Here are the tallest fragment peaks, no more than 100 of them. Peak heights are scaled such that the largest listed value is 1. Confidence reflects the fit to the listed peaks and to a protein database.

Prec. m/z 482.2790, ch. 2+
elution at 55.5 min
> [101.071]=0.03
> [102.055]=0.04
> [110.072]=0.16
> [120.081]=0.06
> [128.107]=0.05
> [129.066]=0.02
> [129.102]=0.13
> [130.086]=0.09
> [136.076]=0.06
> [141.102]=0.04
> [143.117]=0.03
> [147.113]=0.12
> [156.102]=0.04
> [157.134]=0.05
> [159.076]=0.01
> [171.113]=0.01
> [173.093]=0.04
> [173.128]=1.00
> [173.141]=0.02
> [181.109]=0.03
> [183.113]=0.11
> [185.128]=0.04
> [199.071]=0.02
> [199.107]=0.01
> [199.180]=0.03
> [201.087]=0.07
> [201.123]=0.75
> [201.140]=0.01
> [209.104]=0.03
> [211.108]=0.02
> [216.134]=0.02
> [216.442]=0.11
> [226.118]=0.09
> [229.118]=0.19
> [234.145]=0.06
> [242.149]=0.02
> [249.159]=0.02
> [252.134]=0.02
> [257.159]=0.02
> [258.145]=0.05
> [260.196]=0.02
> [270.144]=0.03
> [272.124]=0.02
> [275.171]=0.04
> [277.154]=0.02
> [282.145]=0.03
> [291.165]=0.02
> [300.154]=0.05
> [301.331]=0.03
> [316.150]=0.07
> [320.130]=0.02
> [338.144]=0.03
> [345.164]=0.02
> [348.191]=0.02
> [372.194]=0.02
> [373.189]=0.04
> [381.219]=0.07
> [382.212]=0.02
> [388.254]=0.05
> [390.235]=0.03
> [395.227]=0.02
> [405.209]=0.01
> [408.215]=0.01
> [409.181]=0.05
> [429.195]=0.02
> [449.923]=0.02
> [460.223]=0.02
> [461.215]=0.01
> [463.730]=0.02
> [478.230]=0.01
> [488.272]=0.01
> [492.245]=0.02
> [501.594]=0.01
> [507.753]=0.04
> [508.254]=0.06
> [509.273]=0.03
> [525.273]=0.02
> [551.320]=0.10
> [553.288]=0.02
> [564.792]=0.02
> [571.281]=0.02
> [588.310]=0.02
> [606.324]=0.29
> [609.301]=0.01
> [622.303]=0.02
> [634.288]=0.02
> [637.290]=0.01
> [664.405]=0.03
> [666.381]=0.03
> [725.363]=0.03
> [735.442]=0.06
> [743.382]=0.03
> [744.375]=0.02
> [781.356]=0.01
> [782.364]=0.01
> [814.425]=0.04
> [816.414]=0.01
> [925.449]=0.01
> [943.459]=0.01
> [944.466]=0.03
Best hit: EVALYLQK (99%)
Mods: none
Formula: C45H74N10O13
Bond coverage: 6 of 7
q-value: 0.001
Protein: Coiled-coil domain-containing protein 85A (Ccdc85a, Q5SP85)
Measured neutral mass: 962.543 Da
Order taken from the database: E1-V2
Marked peaks: 101.07 [imm Q], 102.06 [a1], 129.10 [y1-18], 130.09 [y1-17], 136.08 [imm Y], 147.11 [y1], 201.12 [a2], 211.11 [b2-18], 229.12 [b2], 257.16 [y2-18], 258.15 [y2-17], 275.17 [y2], 282.15 [b3-18], 300.15 [b3], 348.19 [int ALY], 388.25 [y3], 395.23 [b4-18], 551.32 [y4], 664.41 [y5], 735.44 [y6]

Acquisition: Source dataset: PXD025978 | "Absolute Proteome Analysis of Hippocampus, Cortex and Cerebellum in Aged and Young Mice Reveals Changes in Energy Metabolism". In terms of species, the sample is from Mus musculus. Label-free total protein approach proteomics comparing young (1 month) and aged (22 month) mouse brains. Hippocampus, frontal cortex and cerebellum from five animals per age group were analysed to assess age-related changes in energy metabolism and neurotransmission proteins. Conditions of this sample: strain: C57BL/10J; extract: SDS lysate, MED FASP LysC and trypsin digest. Protein digestion was performed with trypsin. Instrument and fragmentation method: Q Exactive HF, HCD.